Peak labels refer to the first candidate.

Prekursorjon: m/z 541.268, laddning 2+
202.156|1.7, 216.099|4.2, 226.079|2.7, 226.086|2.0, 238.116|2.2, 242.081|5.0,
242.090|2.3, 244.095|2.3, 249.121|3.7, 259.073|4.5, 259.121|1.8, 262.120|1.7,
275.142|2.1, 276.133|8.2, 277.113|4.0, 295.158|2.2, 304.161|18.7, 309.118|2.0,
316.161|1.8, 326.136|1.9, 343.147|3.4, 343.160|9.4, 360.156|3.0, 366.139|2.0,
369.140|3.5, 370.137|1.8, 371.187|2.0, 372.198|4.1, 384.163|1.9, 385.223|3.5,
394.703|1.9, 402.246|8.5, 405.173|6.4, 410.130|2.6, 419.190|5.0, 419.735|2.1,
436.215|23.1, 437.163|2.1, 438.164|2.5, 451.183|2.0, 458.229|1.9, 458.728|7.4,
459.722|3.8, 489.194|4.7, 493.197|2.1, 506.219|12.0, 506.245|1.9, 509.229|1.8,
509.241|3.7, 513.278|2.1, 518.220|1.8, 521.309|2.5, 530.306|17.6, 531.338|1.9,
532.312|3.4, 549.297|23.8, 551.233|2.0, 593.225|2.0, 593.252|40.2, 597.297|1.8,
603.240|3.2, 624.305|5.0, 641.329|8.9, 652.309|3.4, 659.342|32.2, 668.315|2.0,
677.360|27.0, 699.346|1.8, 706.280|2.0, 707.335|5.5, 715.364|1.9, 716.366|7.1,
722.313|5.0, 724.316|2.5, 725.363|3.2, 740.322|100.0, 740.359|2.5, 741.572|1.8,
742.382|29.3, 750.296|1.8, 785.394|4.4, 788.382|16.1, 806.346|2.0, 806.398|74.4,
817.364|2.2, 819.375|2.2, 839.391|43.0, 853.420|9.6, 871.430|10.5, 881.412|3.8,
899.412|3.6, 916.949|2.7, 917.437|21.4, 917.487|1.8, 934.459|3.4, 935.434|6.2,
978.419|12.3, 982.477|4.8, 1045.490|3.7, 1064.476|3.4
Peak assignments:
436.215	y4
549.297	y5 +L
677.360	y6 +Q
806.398	y7 +E
934.459	y8 +Q
276.133	b2 +FQ
405.173	b3 +E
419.190	y4-NH3
659.342	y6-H2O
788.382	y7-H2O
394.703	y7-H2O++
917.437	y8-NH3
458.728	y8-H2O++
Peptide matches:
1. FQEQLSSSR (prob. 0.99)
Explained intensity: 32%
Bonds covered: 5 of 8
Protein match: Protein ups1 homolog (SPAP8A3.10, Q9UT07)
Protein positions: 149-157
Organism: Schizosaccharomyces pombe
Measured neutral mass: 1080.521 Da
Stretches of unproven order: S6-R9
Looks chimeric with: NEVFSSDER [z=2] - b2 244.095, y2 304.161, b3 343.160, y4 506.219, y5 593.252, y6 740.322, y7 839.391

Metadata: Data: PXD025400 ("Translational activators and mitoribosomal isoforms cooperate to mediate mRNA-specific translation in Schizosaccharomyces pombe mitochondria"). The sample is from Schizosaccharomyces pombe 927. The study identifies translational activators (Cbp7, Cbp8) and partners controlling Cytb and Cox1 synthesis in fission yeast mitochondria. cMyc-tagged Cbp7, Mrh5 and Ppr4 were immunoprecipitated from mitochondrial extracts, with an untagged wild type as control, and co-purifying proteins were identified by LC-MS/MS. Digest: trypsin. These spectra were measured on timsTOF Pro.